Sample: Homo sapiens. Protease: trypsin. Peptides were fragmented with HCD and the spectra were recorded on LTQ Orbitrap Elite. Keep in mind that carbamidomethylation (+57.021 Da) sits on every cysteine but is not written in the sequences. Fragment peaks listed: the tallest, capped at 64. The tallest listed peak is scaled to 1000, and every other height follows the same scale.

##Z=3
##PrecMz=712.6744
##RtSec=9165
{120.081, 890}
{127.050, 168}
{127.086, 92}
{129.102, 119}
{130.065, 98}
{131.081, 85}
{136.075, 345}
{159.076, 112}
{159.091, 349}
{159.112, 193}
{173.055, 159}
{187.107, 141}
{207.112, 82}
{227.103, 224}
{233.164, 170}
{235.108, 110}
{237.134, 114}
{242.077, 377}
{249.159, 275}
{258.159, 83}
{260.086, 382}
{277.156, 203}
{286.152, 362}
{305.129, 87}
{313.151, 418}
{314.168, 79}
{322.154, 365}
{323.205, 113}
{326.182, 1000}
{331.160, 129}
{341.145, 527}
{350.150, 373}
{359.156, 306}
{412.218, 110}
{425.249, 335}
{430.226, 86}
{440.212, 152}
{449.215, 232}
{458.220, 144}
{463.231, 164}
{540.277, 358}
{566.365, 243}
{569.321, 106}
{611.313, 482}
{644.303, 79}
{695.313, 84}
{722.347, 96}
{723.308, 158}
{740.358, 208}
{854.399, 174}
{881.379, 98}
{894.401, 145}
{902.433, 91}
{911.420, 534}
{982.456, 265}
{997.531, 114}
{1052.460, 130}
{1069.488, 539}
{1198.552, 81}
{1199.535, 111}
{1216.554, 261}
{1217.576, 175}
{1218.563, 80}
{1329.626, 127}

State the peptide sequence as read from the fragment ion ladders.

Converting the precursor at m/z 712.6744 (3+) to neutral mass gives 2135.001 Da.

y series | from C-terminus | start H2O + H+ (19.018):
y(n) 326.182: +307.164 = a stretch that the mass alone does not identify
y(n) 425.249: +99.067 = V
y(n) 540.277: +115.028 = D
y(n) 611.313: +71.036 = A
y(n) 740.358: +129.045 = E
y(n) 854.399: +114.041 = N
y(n) 911.420: +57.021 = G
y(n) 982.456: +71.036 = A
y(n) 1069.488: +87.032 = S
y(n) 1216.554: +147.066 = F
Difference between MH+ and the last y ion: 919.45 = a stretch that the mass alone does not identify

b fragments, read from the N-terminus, starting with one proton (1.007):
b2 173.055: +172.048 = a mass that would fit D + G
b3 260.086: +87.031 = S
b4 359.156: +99.070 = V
b5 458.220: +99.064 = V
b6 644.303: +186.083 = W

b 644.303 plus y 1216.554 differs from the neutral mass plus two protons by 276.16 = a mass that would fit L/I + Y

Reading, N- to C-terminus: [172.048 Da]SVVW[276.16 Da]FSAGNEADV[307.164 Da] (unresolved stretches are given as masses).

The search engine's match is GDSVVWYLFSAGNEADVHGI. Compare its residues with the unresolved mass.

172.048: GD, 172.048 by calculation
276.16: YL, 276.147 by calculation
307.164: HGI, 307.164 by calculation
Whole peptide: calculated 2134.996 Da, measured 2135.001.

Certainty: confident
Labelled peaks: 326.182 -> y_3; 425.249 -> y_4; 540.277 -> y_5; 611.313 -> y_6; 740.358 -> y_7; 854.399 -> y_8; 911.420 -> y_9; 982.456 -> y_10; 1069.488 -> y_11; 1216.554 -> y_12; 173.055 -> b_2; 260.086 -> b_3; 359.156 -> b_4; 458.220 -> b_5; 644.303 -> b_6; 722.347 -> y_7-H2O; 894.401 -> y_9-NH3; 1052.460 -> y_11-NH3; 1198.552 -> y_12-H2O; 1199.535 -> y_12-NH3; 242.077 -> b_3-H2O; 341.145 -> b_4-H2O; 440.212 -> b_5-H2O; 902.433 -> b_8-H2O; 331.160 -> a_4; 430.226 -> a_5; 131.081 -> SA-CO internal; 159.076 -> SA internal; 159.112 -> SV-CO internal; 187.107 -> SV internal; 207.112 -> FS-CO internal; 235.108 -> FS internal; 237.134 -> VH internal; 249.159 -> YL-CO internal; 258.159 -> VW-CO internal; 277.156 -> YL internal; 286.152 -> VW internal; 322.154 -> WY-CO internal; 350.150 -> WY internal; 449.215 -> VWY internal; 463.231 -> WYL internal; 120.081 -> imm(F); 136.075 -> imm(Y); 159.091 -> imm(W)